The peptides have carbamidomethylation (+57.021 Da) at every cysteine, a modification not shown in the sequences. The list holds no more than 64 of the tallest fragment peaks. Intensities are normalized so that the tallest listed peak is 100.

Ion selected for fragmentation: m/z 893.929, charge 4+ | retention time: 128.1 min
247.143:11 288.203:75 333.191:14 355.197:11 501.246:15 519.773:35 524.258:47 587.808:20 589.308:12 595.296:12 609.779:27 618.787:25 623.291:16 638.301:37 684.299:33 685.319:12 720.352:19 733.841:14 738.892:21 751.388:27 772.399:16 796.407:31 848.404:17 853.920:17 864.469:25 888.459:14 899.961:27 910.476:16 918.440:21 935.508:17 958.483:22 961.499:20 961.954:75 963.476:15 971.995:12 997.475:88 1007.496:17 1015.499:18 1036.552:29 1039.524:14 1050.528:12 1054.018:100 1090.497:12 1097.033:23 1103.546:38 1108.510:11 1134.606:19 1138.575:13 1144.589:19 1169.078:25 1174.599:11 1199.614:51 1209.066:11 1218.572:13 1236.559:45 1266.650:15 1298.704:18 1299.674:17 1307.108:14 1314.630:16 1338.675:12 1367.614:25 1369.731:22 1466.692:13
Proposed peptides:
1. AVEWHPDTATQMVIASEDDRYPVLQMWDLR	firm
PTMs: none
Elemental formula: C158H238N42O49S2
Backbone bonds with an ion: 16 of 29
Residues whose order the peaks leave open: A1-H5, D7-T10, R20-V23, Q25-M26, W27-D28, L29-R30
Interpreted peaks:
mz,ion
288.203,y2
589.308,y4
595.296,a5
609.779,b11-H2O^2+
618.787,b11^2+
623.291,b5
684.299,b12^2+
720.352,b6
733.841,b13^2+
738.892,y11^2+
796.407,y12^2+
848.404,y6
853.920,y13^2+
918.440,y14^2+
961.499,y7
961.954,y15^2+
997.475,y16^2+
1054.018,y17^2+
1090.497,b10-H2O
1103.546,y18^2+
1108.510,b10
1169.078,y19^2+
1218.572,b11-H2O
1236.559,b11
1367.614,b12
1466.692,b13

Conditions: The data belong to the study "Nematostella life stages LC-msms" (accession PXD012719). Sample organism: Nematostella vectensis. The peptides come from proteins digested with trypsin. Tandem mass spectra were obtained on Q Exactive by means of HCD fragmentation.